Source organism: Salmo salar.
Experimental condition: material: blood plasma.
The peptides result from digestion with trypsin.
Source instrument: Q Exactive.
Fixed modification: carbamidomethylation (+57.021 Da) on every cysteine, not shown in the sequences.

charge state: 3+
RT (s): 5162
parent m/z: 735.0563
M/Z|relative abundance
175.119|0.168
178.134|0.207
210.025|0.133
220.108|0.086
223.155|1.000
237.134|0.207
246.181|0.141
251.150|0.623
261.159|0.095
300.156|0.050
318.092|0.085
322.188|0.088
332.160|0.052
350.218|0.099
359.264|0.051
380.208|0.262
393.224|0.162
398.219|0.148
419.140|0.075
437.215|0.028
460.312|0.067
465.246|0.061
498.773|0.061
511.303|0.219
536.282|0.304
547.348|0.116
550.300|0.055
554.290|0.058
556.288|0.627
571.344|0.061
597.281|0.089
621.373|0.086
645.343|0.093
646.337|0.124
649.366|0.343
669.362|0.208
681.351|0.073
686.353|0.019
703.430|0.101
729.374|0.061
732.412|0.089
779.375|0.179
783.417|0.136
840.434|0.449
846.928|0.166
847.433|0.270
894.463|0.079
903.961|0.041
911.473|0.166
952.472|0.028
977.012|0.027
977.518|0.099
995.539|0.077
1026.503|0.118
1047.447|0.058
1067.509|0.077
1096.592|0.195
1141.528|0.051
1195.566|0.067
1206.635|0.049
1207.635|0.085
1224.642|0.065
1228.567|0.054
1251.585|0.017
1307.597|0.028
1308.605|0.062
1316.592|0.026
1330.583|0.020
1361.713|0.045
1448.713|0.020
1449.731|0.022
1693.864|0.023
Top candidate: HIFLPFSHQTEYGVSTLVK - firm
Mods: none
Elemental formula: C104H155N25O28
Precursor error: -0.1 ppm
Explained intensity: 48%
Bond coverage: 14 of 18
Species: Salmo salar
Fragment annotation:
y2 +VK 246.18
y3 +L 359.26
y4 +T 460.31
y5 +S 547.35
y7 +GV 703.43
y9 +EY 995.54
y10 +T 1096.59
y11 +Q 1224.64
y12 +H 1361.71
y12 2+ 681.35
y13 +S 1448.71
y15 2+ +PF 846.93
y17 2+ +FL 977.01
b2 +HI 251.15
b3 +F 398.22
b4 +L 511.30
b9 2+ 554.29
b13 2+ 779.38
y9-H2O 977.52
y11-H2O 1206.64
y11-NH3 1207.64
y16-H2O 2+ 894.46
b3-H2O 380.21
a2 223.16
precursor-NH3 3+ 729.37
int. IF 261.16
int. PFS 332.16
int. PFSHQ 597.28
y15 2+ isotope 847.43